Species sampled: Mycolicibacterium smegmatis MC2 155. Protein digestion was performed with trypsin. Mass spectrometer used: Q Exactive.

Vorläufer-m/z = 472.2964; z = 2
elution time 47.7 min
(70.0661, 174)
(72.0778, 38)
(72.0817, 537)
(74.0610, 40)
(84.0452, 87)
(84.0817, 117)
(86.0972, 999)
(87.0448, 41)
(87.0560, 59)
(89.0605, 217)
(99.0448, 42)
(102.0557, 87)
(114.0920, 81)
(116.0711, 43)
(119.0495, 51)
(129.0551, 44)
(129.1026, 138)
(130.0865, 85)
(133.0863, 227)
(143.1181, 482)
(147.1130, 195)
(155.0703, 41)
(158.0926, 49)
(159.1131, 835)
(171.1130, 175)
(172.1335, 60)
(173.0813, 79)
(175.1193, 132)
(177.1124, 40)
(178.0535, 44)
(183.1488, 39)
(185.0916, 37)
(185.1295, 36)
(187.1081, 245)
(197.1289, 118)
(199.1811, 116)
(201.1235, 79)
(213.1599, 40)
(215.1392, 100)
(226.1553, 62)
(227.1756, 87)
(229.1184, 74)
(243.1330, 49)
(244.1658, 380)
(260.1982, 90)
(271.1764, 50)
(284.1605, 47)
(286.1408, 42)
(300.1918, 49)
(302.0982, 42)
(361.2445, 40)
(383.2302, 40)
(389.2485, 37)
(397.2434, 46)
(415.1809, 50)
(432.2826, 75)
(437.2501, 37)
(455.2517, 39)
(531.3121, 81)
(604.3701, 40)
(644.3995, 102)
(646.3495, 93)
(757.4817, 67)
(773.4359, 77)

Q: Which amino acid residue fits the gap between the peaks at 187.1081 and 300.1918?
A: Measured gap 113.0837 versus residue mass 113.0841: a match to leucine or isoleucine (L/I).

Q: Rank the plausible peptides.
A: SVLLSTVPK
Certainty: 0.98

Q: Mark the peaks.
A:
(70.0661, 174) immonium P
(72.0778, 38) unassigned
(72.0817, 537) immonium V
(74.0610, 40) immonium T
(84.0452, 87) unassigned
(84.0817, 117) immonium K-NH3
(86.0972, 999) immonium L/I
(87.0448, 41) unassigned
(87.0560, 59) unassigned
(89.0605, 217) unassigned
(99.0448, 42) unassigned
(102.0557, 87) unassigned
(114.0920, 81) unassigned
(116.0711, 43) unassigned
(119.0495, 51) unassigned
(129.0551, 44) unassigned
(129.1026, 138) y1-H2O
(130.0865, 85) y1-NH3
(133.0863, 227) unassigned
(143.1181, 482) unassigned
(147.1130, 195) y1
(155.0703, 41) unassigned
(158.0926, 49) unassigned
(159.1131, 835) a2
(171.1130, 175) unassigned
(172.1335, 60) unassigned
(173.0813, 79) unassigned
(175.1193, 132) unassigned
(177.1124, 40) unassigned
(178.0535, 44) unassigned
(183.1488, 39) unassigned
(185.0916, 37) unassigned
(185.1295, 36) unassigned
(187.1081, 245) b2
(197.1289, 118) int VP
(199.1811, 116) int LL-CO
(201.1235, 79) int LS
(213.1599, 40) int VL
(215.1392, 100) unassigned
(226.1553, 62) y2-H2O
(227.1756, 87) int LL
(229.1184, 74) unassigned
(243.1330, 49) unassigned
(244.1658, 380) y2
(260.1982, 90) unassigned
(271.1764, 50) unassigned
(284.1605, 47) unassigned
(286.1408, 42) unassigned
(300.1918, 49) b3
(302.0982, 42) unassigned
(361.2445, 40) unassigned
(383.2302, 40) unassigned
(389.2485, 37) unassigned
(397.2434, 46) unassigned
(415.1809, 50) unassigned
(432.2826, 75) unassigned
(437.2501, 37) unassigned
(455.2517, 39) unassigned
(531.3121, 81) y5
(604.3701, 40) unassigned
(644.3995, 102) y6
(646.3495, 93) unassigned
(757.4817, 67) y7
(773.4359, 77) unassigned

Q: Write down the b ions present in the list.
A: b2 and b3.

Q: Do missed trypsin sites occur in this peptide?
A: No missed cleavages.

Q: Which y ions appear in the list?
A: y1, y2, y5, y6 and y7.

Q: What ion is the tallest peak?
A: Assignment for m/z 86.0972: immonium L/I, i.e. the immonium ion of leucine or isoleucine.